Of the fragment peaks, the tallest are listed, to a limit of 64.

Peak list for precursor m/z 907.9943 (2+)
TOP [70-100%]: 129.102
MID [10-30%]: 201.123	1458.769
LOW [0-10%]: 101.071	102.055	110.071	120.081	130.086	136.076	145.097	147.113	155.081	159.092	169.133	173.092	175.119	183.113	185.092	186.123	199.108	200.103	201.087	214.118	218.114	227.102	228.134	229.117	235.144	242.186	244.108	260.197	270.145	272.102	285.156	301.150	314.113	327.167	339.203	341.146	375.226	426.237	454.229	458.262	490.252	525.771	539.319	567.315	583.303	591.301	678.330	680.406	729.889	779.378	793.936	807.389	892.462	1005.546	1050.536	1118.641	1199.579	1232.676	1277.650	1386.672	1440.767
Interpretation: DLKPENILLTSTDDLK - 0.99
Monoisotopic mass: 1813.9673 Da | Explained intensity: 65% | Bond coverage: 13 of 15 | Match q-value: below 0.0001 | Protein: Aurora kinase B (aurB, Q9VKN7) | Residues: 178-193 | Organism: Drosophila melanogaster | Measured neutral mass: 1813.974 Da | Residues the ladder does not order: D1-L2, P4-E5
Fragment assignments:
147.11 → y1
260.20 → y2
375.23 → y3
490.25 → y4
591.30 → y5
678.33 → y6
779.38 → y7
892.46 → y8
1005.55 → y9
1118.64 → y10
1232.68 → y11
1458.77 → y13
729.89 → y13(2+)
793.94 → y14(2+)
229.12 → b2
583.30 → b5
1440.77 → b13
129.10 → y1-H2O
130.09 → y1-NH3
242.19 → y2-H2O
339.20 → b3-H2O
201.12 → a2
341.15 → int PEN
454.23 → int PENI
567.32 → int PENIL
102.06 → imm(E)

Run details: The sample comes from Drosophila melanogaster. Protein digestion was performed with trypsin. Tandem mass spectra were obtained on Q Exactive by means of HCD fragmentation.